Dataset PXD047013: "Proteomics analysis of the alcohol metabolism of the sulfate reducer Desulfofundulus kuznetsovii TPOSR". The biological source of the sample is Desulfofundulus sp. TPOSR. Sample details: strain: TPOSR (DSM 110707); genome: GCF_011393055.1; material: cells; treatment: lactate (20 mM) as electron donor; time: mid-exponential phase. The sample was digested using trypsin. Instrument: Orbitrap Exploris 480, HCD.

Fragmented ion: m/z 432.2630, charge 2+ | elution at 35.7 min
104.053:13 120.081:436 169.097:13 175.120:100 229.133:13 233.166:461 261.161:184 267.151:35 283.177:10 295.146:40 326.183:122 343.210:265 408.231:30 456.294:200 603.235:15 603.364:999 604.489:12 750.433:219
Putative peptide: LFFLPAR, 0.99
Modified residues: none
Explained intensity: 98%
Backbone bonds with an ion: 5 of 6
Protein: Ribonuclease BN, tRNA processing enzyme (SAMN02745219_02468, A0A1M6J057)
Position in protein: 139-145
Observed mass: 862.511 Da
Order not shown by the fragments: P5-A6
Peak labels: 603.364 is y5; 233.166 is a2; 120.081 is F immonium; 343.210 is y3; 750.433 is y6; 456.294 is y4; 261.161 is b2; 326.183 is y3-NH3; 175.120 is y1; 295.146 is int(FF); 267.151 is int(FF-CO); 408.231 is b3; 229.133 is y2-NH3; 169.097 is int(PA)